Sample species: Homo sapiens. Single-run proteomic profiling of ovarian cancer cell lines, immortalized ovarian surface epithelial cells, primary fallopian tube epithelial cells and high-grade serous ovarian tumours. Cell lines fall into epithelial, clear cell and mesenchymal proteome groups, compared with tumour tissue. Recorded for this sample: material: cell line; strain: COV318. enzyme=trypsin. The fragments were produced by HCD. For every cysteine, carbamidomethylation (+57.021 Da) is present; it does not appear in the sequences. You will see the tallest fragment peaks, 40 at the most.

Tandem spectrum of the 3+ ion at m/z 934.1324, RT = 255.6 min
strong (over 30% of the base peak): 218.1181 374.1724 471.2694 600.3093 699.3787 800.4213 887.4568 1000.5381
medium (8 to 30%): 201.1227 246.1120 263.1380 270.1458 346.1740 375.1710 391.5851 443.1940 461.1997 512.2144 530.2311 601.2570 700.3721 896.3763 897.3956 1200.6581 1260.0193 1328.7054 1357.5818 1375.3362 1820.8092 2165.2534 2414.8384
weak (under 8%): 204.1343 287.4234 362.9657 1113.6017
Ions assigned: 471.27 (y4); 600.31 (y5); 699.38 (y6); 800.42 (y7); 887.46 (y8); 1000.54 (y9); 1200.66 (y11); 1328.71 (y12); 897.40 (b8); 201.12 (int SI)
Sequence: VFQSSANYAEN[Deamidated]FIQSIISTVEPAQR (leaning, 70%); alternatively VFQSSAN[Deamidated]YAENFIQSIISTVEPAQR (doubtful, 10%)
The fragments leave the site open.
Measured neutral mass: 2799.375 Da